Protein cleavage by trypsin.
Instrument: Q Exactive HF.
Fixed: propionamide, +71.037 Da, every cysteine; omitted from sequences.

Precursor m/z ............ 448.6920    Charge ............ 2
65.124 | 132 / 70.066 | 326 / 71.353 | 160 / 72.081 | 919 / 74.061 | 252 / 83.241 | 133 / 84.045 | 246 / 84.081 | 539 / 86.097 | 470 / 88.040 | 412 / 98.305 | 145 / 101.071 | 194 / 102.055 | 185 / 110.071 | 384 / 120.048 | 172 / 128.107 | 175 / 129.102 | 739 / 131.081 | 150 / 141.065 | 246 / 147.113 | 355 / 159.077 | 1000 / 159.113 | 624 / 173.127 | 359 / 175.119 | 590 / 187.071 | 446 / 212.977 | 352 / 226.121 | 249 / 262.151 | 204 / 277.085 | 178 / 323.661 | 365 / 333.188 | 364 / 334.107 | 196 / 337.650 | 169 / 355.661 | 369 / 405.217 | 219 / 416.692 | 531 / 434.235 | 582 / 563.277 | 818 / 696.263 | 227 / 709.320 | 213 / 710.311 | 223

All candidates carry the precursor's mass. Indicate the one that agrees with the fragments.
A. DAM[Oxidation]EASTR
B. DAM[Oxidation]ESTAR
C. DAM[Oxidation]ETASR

C fits best. The b and y ion matches total 7 for A, 7 for B and 9 for C.

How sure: 0.99
Identified fragments:
mz,ion
175.12,y1
262.15,y2
333.19,y3
434.24,y4
563.28,y5
710.31,y6
355.66,y6²⁺
187.07,b2
334.11,b3
323.66,y6-CH4SO²⁺
88.04,a1
159.08,a2
416.69,prec-CH4SO²⁺
74.06,immonium T
84.05,immonium E-H2O
102.06,immonium E